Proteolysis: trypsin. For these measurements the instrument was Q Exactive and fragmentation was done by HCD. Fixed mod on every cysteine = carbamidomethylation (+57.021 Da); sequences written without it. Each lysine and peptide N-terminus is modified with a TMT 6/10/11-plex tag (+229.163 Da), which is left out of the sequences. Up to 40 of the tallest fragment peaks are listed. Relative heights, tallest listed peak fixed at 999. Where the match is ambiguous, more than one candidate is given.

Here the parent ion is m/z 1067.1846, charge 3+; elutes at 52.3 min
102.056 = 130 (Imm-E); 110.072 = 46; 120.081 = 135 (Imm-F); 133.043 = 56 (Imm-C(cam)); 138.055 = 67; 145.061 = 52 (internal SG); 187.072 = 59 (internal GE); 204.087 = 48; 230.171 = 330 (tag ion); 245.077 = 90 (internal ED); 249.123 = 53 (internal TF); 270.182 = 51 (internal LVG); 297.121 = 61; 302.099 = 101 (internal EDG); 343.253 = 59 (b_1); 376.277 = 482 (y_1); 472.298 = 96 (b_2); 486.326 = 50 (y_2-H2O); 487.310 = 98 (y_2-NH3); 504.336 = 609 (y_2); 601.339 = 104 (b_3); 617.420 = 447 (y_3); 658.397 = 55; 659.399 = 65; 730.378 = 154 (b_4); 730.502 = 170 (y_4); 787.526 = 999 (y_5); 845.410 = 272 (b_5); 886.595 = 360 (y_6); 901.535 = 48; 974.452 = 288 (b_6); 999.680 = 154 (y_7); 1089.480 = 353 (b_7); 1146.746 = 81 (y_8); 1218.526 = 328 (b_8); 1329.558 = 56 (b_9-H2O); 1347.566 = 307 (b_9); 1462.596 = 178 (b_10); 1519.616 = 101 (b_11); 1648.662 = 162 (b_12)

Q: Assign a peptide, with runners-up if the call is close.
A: LEEEDEDEEDGESGCTFLVGLIQK (confidence 0.99)

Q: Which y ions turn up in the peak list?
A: y1, y2, y3, y4, y5, y6, y7 and y8.

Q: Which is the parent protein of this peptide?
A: Calpain-2 catalytic subunit (CAPN2, P17655), residues 391 to 414.

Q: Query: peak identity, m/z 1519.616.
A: The peak at m/z 1519.616 is the ion b_11, which here means the first 11 residues (LEEEDEDEEDG), charge 1+.